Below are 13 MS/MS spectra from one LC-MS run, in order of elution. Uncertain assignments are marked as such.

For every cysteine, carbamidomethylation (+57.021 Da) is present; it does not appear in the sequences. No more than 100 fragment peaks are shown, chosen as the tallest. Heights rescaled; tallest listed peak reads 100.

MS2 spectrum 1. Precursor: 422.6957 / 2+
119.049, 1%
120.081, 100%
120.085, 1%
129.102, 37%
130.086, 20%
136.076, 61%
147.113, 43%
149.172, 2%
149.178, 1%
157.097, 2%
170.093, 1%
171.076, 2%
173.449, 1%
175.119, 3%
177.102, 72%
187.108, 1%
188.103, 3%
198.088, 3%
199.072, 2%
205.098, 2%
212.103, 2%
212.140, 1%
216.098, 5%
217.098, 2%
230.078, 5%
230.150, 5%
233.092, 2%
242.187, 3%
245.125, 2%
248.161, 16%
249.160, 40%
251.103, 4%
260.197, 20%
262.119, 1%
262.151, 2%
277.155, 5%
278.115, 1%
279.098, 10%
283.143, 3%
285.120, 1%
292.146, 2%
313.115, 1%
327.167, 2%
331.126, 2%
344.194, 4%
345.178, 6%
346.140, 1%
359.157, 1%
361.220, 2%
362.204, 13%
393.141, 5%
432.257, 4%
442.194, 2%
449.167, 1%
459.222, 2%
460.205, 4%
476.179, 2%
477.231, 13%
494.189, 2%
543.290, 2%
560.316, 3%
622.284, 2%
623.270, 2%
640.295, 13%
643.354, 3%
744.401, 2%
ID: GFYDNTK (good)
Annotation:
m/z 120.081: immonium F
m/z 129.102: y1-H2O
m/z 130.086: y1-NH3
m/z 136.076: immonium Y
m/z 147.113: y1
m/z 177.102: a2
m/z 188.103: int(NT-CO)
m/z 198.088: int(NT-H2O)
m/z 205.098: b2
m/z 216.098: int(NT)
m/z 230.078: int(DN)
m/z 230.150: y2-H2O
m/z 248.161: y2
m/z 251.103: int(YD-CO)
m/z 279.098: int(YD)
m/z 313.115: int(DNT-H2O)
m/z 331.126: int(DNT)
m/z 344.194: y3-H2O
m/z 345.178: y3-NH3
m/z 362.204: y3
m/z 393.141: int(YDN)
m/z 459.222: y4-H2O
m/z 460.205: y4-NH3
m/z 477.231: y4
m/z 494.189: int(YDNT)
m/z 622.284: y5-H2O
m/z 623.270: y5-NH3
m/z 640.295: y5

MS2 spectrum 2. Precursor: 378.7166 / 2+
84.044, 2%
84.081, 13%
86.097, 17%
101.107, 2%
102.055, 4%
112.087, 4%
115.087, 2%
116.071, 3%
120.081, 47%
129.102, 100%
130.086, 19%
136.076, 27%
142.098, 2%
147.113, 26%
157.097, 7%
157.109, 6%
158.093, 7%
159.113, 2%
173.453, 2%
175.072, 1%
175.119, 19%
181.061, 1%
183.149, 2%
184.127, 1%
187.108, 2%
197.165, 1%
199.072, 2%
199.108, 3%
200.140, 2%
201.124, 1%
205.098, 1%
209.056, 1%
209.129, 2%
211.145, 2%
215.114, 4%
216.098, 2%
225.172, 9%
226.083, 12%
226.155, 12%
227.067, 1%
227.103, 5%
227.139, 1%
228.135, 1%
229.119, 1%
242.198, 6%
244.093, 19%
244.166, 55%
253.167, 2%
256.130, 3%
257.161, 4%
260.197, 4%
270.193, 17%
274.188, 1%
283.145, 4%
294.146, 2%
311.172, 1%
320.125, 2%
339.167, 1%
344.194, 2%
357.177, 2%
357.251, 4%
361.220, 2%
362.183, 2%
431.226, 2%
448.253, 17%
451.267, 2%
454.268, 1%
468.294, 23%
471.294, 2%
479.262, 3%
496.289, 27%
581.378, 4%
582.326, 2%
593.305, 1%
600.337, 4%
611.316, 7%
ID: GVENLPK (good)
Annotation:
m/z 84.044: immonium E-H2O
m/z 84.081: immonium K-NH3
m/z 86.097: immonium L/I
m/z 101.107: immonium K
m/z 102.055: immonium E
m/z 129.102: a2
m/z 130.086: y1-NH3
m/z 147.113: y1
m/z 157.097: b2
m/z 226.155: y2-H2O
m/z 227.139: y2-NH3
m/z 244.166: y2
m/z 339.167: int(ENL-H2O)
m/z 357.177: int(ENL)
m/z 357.251: y3
m/z 454.268: y4-NH3
m/z 471.294: y4
m/z 582.326: y5-H2O
m/z 600.337: y5

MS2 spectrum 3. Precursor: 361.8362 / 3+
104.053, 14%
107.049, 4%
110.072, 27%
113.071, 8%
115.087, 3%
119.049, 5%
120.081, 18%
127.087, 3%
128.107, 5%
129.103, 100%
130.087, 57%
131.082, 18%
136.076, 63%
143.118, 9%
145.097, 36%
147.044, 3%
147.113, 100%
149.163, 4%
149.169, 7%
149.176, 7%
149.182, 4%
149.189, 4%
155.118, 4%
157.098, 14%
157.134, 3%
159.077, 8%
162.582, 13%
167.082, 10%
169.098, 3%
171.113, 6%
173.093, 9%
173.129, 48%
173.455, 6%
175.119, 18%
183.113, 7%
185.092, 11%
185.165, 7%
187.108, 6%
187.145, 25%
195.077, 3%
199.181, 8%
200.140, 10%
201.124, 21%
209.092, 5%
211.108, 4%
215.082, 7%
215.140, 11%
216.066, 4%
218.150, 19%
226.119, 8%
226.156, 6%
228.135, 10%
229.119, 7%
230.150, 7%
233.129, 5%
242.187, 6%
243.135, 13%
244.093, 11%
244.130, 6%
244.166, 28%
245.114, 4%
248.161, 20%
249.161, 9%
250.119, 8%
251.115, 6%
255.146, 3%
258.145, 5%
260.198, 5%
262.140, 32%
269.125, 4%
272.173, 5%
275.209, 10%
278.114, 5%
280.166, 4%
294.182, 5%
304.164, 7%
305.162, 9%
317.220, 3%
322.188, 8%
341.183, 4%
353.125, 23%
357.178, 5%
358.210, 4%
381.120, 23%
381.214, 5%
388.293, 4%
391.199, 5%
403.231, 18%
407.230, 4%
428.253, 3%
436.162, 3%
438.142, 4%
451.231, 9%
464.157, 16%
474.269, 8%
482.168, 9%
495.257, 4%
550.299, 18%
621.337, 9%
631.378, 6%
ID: unassigned

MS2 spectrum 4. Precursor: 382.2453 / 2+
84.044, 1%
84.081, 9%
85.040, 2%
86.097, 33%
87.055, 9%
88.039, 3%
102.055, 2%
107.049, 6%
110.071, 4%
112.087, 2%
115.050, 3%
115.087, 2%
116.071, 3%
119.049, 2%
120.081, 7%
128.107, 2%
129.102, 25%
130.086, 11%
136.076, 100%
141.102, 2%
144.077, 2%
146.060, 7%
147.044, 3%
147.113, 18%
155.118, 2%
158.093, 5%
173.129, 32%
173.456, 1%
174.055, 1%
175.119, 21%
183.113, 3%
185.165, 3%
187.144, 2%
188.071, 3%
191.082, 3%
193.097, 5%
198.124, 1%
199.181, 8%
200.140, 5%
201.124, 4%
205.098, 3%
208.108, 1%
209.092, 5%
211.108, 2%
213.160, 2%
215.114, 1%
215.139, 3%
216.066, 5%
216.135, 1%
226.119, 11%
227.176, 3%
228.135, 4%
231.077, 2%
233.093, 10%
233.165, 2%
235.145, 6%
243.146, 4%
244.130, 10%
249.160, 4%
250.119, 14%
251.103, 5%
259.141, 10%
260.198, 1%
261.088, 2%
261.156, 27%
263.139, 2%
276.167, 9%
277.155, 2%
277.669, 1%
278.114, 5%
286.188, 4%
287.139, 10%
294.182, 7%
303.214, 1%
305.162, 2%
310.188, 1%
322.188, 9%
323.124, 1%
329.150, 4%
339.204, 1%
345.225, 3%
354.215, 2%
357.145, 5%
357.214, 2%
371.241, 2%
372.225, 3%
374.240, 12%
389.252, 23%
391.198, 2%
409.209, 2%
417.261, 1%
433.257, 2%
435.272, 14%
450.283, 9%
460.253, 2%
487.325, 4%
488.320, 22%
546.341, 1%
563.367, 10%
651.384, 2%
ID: none found

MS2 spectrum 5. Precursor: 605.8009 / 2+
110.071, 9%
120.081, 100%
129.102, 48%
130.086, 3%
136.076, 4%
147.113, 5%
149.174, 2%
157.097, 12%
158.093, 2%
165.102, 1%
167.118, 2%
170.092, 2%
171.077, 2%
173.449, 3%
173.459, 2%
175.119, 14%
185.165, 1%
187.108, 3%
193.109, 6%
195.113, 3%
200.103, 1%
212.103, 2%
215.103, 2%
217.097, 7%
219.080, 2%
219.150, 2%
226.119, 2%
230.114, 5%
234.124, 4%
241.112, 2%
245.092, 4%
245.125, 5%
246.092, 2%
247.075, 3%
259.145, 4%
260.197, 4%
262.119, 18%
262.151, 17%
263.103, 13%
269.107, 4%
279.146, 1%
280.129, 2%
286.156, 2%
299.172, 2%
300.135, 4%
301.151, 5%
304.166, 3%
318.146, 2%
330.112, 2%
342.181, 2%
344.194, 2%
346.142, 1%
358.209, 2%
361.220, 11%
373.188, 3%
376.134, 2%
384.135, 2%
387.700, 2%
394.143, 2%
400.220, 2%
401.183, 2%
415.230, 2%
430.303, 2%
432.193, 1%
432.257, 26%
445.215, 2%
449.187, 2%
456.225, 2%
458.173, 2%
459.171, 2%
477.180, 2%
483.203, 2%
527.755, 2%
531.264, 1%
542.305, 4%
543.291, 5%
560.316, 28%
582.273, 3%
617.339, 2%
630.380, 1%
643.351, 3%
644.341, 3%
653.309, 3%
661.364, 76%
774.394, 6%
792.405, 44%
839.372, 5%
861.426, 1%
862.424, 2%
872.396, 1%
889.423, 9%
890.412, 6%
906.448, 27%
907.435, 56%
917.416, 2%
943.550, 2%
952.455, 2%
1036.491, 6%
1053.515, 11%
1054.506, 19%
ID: none found
Part of the spectrum fits: GVFNMTQAVSR [z=2] - b2 157.097, y1 175.119, y2 262.151, b3 304.166, y3 361.220, y4 432.257, y5 560.316, y6 661.364, y7 792.405, y8 906.448, y9 1053.515

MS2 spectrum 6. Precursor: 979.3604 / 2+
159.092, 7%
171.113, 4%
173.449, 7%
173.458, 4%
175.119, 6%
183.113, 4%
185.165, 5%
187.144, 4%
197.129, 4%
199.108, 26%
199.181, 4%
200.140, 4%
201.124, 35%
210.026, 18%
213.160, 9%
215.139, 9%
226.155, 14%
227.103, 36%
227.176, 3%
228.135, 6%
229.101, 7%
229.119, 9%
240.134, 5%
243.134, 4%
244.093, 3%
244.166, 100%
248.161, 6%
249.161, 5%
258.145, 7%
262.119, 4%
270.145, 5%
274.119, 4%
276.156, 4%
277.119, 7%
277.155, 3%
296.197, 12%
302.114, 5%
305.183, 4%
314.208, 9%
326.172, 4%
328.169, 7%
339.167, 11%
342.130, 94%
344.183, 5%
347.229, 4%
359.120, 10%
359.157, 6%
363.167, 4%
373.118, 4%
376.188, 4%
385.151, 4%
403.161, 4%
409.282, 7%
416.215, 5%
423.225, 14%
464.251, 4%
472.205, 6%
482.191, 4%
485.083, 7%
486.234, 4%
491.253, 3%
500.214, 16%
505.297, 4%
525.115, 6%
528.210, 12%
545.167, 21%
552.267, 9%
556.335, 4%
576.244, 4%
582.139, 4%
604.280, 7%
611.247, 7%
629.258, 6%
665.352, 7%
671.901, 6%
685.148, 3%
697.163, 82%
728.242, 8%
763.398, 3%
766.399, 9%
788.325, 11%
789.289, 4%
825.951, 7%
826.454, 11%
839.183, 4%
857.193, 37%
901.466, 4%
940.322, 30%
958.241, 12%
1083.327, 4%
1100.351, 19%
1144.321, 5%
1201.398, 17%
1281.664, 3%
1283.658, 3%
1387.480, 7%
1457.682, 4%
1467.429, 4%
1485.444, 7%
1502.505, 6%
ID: no reliable match

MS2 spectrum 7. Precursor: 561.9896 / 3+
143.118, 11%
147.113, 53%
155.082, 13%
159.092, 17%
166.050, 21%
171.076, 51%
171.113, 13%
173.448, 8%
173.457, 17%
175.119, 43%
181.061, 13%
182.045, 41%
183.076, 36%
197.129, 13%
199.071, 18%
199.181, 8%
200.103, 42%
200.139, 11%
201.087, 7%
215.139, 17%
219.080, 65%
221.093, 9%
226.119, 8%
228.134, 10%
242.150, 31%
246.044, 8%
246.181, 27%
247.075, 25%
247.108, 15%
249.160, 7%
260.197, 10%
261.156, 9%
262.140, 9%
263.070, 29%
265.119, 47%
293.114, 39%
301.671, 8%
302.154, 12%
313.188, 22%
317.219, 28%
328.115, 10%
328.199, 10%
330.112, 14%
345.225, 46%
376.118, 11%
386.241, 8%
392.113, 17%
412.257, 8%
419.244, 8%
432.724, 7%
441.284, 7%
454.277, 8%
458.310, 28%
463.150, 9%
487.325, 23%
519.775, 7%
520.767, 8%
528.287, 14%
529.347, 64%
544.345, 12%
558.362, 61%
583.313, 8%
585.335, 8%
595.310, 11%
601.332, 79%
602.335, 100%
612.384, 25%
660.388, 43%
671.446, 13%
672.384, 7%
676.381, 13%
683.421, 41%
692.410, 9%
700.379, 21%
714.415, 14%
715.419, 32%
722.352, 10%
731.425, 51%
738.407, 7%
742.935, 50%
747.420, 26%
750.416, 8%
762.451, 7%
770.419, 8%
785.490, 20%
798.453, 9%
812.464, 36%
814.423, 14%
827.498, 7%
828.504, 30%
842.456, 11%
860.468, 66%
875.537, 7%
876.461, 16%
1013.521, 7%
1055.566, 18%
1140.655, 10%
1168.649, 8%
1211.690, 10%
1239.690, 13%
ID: unknown
Part of the spectrum fits: DM[Oxidation]EAMAIGLR [z=2] - y1 175.119, b2 263.070, y3 345.225, b3 392.113, y4 458.310, b4 463.150, y5 529.347, y6 660.388, y7 731.425, y8 860.468

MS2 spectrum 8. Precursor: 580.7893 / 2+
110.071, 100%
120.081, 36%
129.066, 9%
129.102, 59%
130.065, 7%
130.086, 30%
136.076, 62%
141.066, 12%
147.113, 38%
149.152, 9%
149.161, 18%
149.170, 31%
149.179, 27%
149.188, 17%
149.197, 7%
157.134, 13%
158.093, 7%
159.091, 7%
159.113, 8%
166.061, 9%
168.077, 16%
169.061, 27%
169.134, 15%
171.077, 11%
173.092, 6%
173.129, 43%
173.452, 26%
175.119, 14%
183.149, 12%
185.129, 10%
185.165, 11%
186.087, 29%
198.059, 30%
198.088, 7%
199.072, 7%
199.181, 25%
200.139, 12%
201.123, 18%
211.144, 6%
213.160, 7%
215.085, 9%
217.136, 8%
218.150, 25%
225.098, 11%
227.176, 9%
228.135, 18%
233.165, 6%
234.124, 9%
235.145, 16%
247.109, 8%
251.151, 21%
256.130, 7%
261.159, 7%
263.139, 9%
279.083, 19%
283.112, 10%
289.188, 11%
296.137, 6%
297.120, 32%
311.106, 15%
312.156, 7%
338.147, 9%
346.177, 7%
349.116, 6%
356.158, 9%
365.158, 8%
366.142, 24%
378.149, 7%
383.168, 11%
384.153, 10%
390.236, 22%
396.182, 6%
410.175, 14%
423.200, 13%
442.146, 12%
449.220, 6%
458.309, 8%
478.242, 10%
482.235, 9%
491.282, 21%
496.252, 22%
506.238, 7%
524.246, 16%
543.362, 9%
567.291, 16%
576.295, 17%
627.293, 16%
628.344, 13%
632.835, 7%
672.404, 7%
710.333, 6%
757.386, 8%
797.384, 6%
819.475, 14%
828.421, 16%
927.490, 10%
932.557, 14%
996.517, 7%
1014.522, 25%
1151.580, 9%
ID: none found
Part of the spectrum fits: QGQSLMM[Oxidation]YVIHSVAEHTTAAK [z=4] - y1 147.113, b2 186.087, y2 218.150, y3 289.188, y4 390.236, y5 491.282, y6 628.344, y7 757.386, y8 828.421, y9 927.490, y10 1014.522, y11 1151.580

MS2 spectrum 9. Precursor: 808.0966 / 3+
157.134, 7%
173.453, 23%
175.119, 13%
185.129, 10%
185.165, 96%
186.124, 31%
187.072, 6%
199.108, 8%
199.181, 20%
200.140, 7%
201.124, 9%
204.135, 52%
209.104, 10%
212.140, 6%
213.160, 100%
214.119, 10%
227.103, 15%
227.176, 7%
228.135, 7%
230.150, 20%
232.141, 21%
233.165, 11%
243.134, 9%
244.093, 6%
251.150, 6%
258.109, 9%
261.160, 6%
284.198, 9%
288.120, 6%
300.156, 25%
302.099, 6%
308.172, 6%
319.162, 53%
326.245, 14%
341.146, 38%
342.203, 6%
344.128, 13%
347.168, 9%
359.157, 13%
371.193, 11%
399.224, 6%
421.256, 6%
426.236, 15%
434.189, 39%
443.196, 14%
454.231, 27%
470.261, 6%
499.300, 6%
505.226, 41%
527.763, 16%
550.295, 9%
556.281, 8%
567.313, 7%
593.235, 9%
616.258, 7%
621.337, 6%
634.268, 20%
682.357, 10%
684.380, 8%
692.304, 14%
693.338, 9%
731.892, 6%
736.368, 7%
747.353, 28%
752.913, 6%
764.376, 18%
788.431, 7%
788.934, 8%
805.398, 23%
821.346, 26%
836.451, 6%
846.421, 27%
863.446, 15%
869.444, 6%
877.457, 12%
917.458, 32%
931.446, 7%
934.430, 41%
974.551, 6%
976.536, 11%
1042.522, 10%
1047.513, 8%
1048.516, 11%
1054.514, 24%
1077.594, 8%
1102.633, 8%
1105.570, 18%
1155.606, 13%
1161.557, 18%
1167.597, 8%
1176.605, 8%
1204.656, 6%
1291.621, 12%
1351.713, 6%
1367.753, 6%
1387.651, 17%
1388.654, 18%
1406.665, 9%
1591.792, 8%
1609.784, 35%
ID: none found

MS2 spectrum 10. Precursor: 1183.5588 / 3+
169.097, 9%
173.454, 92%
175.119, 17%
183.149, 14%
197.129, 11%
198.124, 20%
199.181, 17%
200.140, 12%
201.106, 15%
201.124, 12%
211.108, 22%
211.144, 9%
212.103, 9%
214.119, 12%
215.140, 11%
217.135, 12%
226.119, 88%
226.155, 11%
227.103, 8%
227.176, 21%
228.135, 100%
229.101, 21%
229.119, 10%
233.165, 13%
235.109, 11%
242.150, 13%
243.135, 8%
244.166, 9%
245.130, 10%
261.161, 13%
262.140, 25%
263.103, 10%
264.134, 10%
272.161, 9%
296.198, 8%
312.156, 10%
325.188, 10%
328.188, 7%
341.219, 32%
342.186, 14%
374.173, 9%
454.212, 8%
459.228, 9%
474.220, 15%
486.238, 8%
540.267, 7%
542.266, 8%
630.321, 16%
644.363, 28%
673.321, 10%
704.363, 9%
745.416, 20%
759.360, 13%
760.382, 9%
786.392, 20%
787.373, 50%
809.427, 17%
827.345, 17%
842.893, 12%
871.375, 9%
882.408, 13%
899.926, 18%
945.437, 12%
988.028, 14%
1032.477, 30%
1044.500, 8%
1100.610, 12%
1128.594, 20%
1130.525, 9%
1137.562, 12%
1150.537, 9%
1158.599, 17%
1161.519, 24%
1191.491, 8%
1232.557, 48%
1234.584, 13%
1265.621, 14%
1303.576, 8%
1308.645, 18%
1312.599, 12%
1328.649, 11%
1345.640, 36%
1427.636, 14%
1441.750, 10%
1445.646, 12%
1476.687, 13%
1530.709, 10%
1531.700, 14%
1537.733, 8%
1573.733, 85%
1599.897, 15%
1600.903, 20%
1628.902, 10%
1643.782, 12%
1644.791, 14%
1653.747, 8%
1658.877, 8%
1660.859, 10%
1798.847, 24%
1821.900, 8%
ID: not identified

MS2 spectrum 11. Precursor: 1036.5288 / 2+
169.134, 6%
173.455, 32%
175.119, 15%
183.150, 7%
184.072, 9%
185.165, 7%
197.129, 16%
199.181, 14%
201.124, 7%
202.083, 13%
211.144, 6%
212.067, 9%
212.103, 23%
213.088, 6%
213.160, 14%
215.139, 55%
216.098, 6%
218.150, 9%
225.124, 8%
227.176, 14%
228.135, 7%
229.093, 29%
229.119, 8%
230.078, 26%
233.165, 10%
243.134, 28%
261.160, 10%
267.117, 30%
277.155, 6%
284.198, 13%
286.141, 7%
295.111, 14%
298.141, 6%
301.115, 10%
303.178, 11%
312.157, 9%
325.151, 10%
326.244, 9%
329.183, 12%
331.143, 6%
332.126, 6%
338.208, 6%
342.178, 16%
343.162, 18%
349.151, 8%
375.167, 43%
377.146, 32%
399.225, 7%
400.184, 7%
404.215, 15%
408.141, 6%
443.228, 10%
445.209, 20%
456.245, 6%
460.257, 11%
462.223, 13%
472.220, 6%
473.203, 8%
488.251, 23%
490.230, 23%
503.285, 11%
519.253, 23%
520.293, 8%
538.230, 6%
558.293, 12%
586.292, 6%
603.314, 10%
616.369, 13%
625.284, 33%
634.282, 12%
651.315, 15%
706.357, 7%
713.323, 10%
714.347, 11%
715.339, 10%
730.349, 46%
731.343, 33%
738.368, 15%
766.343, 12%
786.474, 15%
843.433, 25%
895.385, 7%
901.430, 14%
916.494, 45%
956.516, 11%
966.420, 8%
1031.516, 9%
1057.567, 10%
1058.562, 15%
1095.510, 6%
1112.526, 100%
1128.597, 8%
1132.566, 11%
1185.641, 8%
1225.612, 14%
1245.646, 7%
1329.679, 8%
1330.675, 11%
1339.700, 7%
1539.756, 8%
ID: unidentified

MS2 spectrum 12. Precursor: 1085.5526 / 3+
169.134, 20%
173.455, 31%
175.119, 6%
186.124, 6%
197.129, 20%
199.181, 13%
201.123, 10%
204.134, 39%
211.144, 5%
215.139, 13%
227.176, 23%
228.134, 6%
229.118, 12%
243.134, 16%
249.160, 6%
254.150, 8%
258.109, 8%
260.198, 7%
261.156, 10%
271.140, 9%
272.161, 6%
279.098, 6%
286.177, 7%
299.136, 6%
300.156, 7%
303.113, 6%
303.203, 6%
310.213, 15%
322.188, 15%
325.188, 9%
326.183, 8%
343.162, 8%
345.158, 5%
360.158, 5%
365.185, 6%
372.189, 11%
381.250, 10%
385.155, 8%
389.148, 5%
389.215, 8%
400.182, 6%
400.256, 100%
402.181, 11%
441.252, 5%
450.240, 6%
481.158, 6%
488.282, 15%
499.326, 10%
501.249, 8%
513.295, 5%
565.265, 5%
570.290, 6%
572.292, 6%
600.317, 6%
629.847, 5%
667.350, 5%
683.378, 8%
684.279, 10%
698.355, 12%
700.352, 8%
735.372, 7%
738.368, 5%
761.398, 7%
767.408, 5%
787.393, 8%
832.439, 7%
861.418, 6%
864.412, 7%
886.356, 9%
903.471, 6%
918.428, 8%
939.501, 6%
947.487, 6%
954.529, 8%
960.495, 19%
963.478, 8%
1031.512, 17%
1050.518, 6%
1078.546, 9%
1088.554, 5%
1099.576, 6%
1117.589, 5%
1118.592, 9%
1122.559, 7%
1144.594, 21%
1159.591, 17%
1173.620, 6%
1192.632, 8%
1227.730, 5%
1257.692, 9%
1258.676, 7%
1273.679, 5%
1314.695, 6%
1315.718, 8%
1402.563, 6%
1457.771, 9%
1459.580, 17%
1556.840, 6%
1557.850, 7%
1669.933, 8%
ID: no reliable match
Part of the spectrum fits: ISKEDVDMIILATTTADYIAQGAACIVQNK [z=3] - b2 201.123, y2 261.156, y3 389.215, y4 488.282, y6 761.398, y7 832.439, y8 903.471, b8 918.428, y9 960.495, b9 1031.512, y10 1088.554, b10 1144.594, y11 1159.591

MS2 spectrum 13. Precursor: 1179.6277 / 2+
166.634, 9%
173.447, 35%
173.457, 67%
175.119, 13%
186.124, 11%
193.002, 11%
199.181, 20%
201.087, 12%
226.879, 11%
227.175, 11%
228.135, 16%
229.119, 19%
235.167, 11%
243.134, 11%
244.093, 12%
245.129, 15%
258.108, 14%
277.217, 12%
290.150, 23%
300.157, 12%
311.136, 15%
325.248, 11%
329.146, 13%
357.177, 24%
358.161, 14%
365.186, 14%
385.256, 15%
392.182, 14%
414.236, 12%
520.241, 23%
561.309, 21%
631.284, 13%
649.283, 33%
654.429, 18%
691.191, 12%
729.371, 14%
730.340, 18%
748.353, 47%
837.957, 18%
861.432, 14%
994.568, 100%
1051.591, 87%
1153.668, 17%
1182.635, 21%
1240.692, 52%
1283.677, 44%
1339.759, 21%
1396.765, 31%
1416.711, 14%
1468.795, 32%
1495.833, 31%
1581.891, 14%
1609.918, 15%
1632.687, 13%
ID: not identified

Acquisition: The sample is from Fusobacterium nucleatum subsp. nucleatum ATCC 23726. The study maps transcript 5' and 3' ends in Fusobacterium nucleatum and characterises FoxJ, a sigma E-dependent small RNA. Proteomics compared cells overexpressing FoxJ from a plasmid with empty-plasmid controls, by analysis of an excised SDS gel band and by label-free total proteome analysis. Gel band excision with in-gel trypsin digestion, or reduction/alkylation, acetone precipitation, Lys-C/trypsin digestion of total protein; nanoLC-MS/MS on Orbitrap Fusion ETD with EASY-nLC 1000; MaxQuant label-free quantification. Recorded for this sample: strain: ATCC 23726; material: cells; genome: NZ_CP028109.1. The protein sample was treated with trypsin for digestion. Spectra from Orbitrap Fusion, fragmentation method HCD.